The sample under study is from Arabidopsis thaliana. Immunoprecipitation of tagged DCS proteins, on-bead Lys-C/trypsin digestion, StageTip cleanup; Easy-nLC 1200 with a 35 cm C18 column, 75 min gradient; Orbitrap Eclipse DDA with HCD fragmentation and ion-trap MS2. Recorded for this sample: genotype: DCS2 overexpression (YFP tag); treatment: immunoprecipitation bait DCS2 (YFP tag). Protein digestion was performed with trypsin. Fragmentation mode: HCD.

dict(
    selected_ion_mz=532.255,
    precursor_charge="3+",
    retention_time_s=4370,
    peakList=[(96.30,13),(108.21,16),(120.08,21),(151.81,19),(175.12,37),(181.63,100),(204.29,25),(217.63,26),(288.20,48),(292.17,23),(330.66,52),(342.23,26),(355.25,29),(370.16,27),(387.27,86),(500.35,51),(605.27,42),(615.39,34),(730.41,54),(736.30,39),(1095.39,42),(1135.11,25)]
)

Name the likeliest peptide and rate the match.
{"GFRDEMEDDIVIR": 0.99}

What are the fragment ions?
mz,ion
120.08,Imm-F
175.12,y1
288.20,y2
387.27,y3
500.35,y4
605.27,b5
615.39,y5
730.41,y6
736.30,b6
1095.39,b9

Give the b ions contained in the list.
b5, b6 and b9.

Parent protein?
Protein phosphatase 2C 57 (PPH1, P49599), residues 67 to 79 (other genes whose proteins hold it: 4).

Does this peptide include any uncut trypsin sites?
The chain stayed uncut after R3, which makes 1.